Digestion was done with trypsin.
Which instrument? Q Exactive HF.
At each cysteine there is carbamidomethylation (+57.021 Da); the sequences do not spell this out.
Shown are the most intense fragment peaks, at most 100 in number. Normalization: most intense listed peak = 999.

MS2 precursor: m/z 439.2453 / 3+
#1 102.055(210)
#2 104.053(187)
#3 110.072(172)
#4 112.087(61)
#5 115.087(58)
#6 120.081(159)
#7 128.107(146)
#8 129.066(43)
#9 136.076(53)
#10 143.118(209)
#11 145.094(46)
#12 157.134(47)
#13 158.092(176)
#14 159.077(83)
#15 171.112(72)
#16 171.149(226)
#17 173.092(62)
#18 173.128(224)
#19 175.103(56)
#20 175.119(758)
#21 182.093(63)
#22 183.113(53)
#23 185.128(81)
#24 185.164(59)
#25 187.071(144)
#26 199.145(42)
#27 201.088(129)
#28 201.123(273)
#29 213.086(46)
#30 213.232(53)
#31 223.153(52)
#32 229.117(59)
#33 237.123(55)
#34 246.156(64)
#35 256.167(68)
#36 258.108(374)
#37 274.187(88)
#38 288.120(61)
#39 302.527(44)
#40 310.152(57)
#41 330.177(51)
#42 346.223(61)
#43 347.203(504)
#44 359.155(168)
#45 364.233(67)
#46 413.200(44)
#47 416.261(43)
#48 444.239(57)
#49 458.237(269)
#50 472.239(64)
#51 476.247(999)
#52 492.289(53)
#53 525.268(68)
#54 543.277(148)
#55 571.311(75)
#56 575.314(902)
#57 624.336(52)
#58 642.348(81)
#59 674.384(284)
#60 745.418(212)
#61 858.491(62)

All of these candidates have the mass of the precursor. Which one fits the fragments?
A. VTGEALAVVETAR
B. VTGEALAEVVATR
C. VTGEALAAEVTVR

VTGEALAVVETAR, option A.

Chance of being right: 99%
Identified fragments:
y4	476.25
y5	575.31
y1	175.12
y3	347.20
int GEA	258.11
y6	674.38
b2	201.12
y4-18	458.24
int VV-28	171.15
a2	173.13
y7	745.42
imm E	102.06
int AV-28	143.12
y1-17	158.09
int TGEA	359.16
int GE	187.07
int EA	201.09
int TG	159.08
b7	642.35
int AL	185.13
b6	571.31
int AV	171.11
int ALA	256.17
y2	246.16
int TA	173.09
imm R-17	112.09
int TGE	288.12
int VE	229.12
b2-18	183.11
b7-18	624.34
y3-17	330.18
int AL-28	157.13
int VV	199.15